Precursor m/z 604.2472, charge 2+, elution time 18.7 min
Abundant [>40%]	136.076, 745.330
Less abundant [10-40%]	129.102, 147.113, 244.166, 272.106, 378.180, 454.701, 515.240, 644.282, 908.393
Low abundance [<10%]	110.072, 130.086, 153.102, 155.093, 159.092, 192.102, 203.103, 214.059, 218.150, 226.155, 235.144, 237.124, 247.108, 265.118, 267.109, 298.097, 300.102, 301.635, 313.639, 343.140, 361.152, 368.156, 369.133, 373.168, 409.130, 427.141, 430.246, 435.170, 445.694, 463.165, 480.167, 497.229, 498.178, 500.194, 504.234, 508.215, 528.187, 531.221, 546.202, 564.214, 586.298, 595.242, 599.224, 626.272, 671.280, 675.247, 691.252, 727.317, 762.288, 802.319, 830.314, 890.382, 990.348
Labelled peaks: 110.07 = imm(H) | 129.10 = y(1)-18 | 130.09 = y(1)-17 | 136.08 = imm(Y) | 147.11 = y(1) | 218.15 = y(2) | 237.12 = internal-YT-28 | 247.11 = internal-YT-18 | 265.12 = internal-YT | 267.11 = internal-EH | 272.11 = a(3) | 298.10 = internal-HC[Carbamidomethyl] | 300.10 = b(3) | 313.64 = y(5)-18^2 | 361.15 = y(3)-17 | 368.16 = internal-TEH | 369.13 = internal-HC[Carbamidomethyl]A | 373.17 = y(6)^2 | 378.18 = y(3) | 409.13 = internal-EHC[Carbamidomethyl]-18 | 427.14 = internal-EHC[Carbamidomethyl] | 435.17 = a(4) | 445.69 = y(7)-18^2 | 454.70 = y(7)^2 | 463.17 = b(4) | 497.23 = y(4)-18 | 498.18 = internal-EHC[Carbamidomethyl]A | 504.23 = y(8)^2 | 515.24 = y(4) | 528.19 = internal-TEHC[Carbamidomethyl] | 531.22 = internal-YTEH | 546.20 = b(5)-18 | 564.21 = b(5) | 595.24 = precursor-18^2 | 626.27 = y(5)-18 | 644.28 = y(5) | 675.25 = b(6)-18 | 727.32 = y(6)-18 | 745.33 = y(6) | 802.32 = a(7) | 830.31 = b(7) | 890.38 = y(7)-18 | 908.39 = y(7) | 990.35 = b(8)
Best hit: C[Pyro-carbamidomethyl]GVYTEHC[Carbamidomethyl]AK, probability 0.75
Neutral mass: 1206.480 Da

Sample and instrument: The sample comes from Xenopus laevis. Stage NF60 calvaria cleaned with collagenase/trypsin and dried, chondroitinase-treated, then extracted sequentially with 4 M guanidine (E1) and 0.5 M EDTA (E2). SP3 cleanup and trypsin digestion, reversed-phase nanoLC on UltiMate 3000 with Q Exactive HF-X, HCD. Digestion of the proteins employed trypsin. Instrument: Q Exactive HF-X (fragmentation by HCD).